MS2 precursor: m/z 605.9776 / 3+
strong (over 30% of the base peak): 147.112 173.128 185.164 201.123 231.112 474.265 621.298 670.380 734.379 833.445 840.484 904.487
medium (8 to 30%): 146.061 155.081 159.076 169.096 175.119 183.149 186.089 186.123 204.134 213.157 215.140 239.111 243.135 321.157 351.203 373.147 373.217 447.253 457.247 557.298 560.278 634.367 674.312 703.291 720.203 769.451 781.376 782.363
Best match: SLEEGEGPIAVIM[Oxidation]TPTR [near certain]
Modified residues: oxidation on M13
Cleavages seen: 8 of 16
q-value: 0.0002
Taxon: Homo sapiens
Peak identities:
175.119,y1 +R
373.217,y3 +PT
474.265,y4 +T
621.298,y5 +M[Oxidation]
734.379,y6 +I
833.445,y7 +V
904.487,y8 +A
201.123,b2 +SL
457.247,y4-NH3
557.298,y5-CH4SO
670.380,y6-CH4SO
769.451,y7-CH4SO
840.484,y8-CH4SO
173.128,a2
155.081,internal-GP
185.164,internal-VI-CO
213.157,internal-VI

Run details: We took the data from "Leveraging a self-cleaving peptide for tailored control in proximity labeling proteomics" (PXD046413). Source species: Homo sapiens. Recorded for this sample: material: cells; extract: streptavidin pull-down of biotinylated proteins. Digestion of the proteins employed trypsin. MS/MS acquired on Q Exactive HF. Fragments with a clear isotope pattern were recalculated as singly charged ions.